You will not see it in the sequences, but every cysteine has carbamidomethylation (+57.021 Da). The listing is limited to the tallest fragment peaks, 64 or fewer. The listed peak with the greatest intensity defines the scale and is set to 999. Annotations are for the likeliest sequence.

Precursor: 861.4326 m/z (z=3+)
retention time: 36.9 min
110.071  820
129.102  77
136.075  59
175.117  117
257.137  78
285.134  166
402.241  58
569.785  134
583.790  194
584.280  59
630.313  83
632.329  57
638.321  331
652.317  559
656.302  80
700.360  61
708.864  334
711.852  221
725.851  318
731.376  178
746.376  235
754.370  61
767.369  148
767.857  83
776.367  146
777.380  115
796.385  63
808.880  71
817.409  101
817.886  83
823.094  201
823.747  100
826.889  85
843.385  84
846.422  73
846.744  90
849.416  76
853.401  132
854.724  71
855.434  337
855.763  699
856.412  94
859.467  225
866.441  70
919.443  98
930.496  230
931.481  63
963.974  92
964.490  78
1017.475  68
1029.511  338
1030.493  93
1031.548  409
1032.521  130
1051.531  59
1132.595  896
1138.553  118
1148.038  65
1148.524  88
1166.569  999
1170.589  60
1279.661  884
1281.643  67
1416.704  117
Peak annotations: 175.12: y1 +R, 402.24: y3 +NI, 632.33: y5 +TE, 746.38: y6 +N, 859.47: y7 +I, 930.50: y8 +A, 1031.55: y9 +T, 1132.60: y10 +T, 1279.66: y11 +F, 1416.70: y12 +H, 708.86: y12²⁺, 777.38: y13²⁺ +H, 656.30: b5, 866.44: b7 +PL, 1029.51: b8 +Y, 1166.57: b9 +H, 583.79: b9²⁺, 652.32: b10²⁺ +H, 725.85: b11²⁺ +F, 776.37: b12²⁺ +T, 826.89: b13²⁺ +T, 1148.04: b19²⁺, 700.36: y12-NH3²⁺, 849.42: b7-NH3, 767.37: b12-H2O²⁺, 767.86: b12-NH3²⁺, 817.89: b13-H2O²⁺, 853.40: b14-H2O²⁺, 855.43: parent-H2O³⁺, 855.76: parent-NH3³⁺, 257.14: internal HF-CO, 285.13: internal HF, 110.07: immonium H, 136.08: immonium Y
Rank 1: DQQQRPLYHHFTTAINTENIR
Posterior probability: 99%
Precursor mass error: -1.0 ppm; Explained intensity: 75%; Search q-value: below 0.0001; Species: Mus musculus; Order not shown by the fragments: D1-R5, P6-L7, T17-E18

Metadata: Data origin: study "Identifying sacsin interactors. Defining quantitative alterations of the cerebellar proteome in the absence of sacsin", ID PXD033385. Species listed for the study: Homo sapiens and Mus musculus. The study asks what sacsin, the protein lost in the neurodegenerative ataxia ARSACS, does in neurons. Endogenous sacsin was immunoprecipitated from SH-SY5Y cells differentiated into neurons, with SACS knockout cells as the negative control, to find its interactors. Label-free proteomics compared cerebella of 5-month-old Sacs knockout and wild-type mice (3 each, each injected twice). Sample conditions: strain: C57BL/6; material: cerebellum; genotype: Sacs knockout; extract: whole tissue lysate (8 M urea); method: Orbitrap Exploris 480. Proteins were proteolysed with trypsin. Peptides were fragmented with HCD.